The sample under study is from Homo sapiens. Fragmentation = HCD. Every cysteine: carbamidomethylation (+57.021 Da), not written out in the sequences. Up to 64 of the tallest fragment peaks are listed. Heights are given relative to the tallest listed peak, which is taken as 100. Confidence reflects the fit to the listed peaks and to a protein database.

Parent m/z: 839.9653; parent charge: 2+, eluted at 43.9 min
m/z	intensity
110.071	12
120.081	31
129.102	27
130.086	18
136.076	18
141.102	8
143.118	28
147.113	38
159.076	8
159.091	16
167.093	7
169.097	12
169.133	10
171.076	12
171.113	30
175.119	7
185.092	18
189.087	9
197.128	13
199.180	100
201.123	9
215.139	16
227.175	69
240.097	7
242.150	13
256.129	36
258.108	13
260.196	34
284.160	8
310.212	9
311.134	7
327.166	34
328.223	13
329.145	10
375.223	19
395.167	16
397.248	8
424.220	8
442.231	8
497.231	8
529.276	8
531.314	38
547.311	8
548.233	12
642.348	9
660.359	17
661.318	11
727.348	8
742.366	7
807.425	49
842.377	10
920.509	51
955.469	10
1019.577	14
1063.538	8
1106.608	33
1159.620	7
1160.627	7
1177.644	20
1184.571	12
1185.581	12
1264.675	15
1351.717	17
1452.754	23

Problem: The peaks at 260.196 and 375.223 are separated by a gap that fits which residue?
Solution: The gap is 115.027, which matches aspartate (D), residue mass 115.027.

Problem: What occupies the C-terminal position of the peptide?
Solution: Lysine (K).

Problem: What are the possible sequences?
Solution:
- ILTSSASVIFEGVDIK	99%

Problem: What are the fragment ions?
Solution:
y1+: 147.113
y2+: 260.196
y3+: 375.223
y5+: 531.314
y7+: 807.425
y8+: 920.509
y10+: 1106.608
y11+: 1177.644
y12+: 1264.675
y13+: 1351.717
y14+: 1452.754
b2+: 227.175
b3+: 328.223
b7+: 660.359
b10+: 1019.577
y1-H2O+: 129.102
y1-NH3+: 130.086
y11-NH3+: 1160.627
b3-H2O+: 310.212
b4-H2O+: 397.248
b7-H2O+: 642.348
a2+: 199.180
int(SA): 159.076
int(TS-H2O): 171.076
int(TS): 189.087
int(LT-H2O): 197.128
int(LT): 215.139
immonium F: 120.081

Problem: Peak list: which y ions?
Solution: y1, y2, y3, y5, y7, y8, y10, y11, y12, y13 and y14.

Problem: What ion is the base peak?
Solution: The signal at m/z 199.180 corresponds to a2+, namely the first 2 residues (IL), charge 1+, minus CO.